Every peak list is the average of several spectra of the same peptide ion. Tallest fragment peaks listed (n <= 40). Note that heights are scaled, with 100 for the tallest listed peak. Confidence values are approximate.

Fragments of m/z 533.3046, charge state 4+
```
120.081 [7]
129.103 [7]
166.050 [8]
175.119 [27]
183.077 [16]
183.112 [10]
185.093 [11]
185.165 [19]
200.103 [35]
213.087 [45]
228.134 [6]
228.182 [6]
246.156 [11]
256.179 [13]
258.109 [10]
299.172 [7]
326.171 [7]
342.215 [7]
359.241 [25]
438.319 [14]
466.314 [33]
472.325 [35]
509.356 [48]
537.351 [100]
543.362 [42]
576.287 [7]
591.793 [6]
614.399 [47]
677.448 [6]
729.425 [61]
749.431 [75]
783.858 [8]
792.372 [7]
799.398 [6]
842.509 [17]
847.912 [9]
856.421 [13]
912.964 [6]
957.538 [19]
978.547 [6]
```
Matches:
1) VHM[Oxidation]RRVPLAPDIDAAIIAR: 99%
Modified residues: oxidation on M3 | Intensity explained: 41% | Cleavages seen: 9 of 18 | Source protein: ATP-dependent zinc metalloprotease FtsH (ftsH, P0AAI3) | Protein positions: 333-351 | Organism: Escherichia coli | Stretches of unproven order: V1-P10
Assigned peaks:
y7: 729.43
y6: 614.40
y5: 543.36
y4: 472.33
internal RVPL: 466.31
y1: 175.12
y3: 359.24
y9: 957.54
y8: 842.51
y2: 246.16
internal DAA: 258.11
internal PDI: 326.17
y3-17: 342.22
b18(2+): 978.55

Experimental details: Taxon: Escherichia coli. Precursors were fragmented using HCD.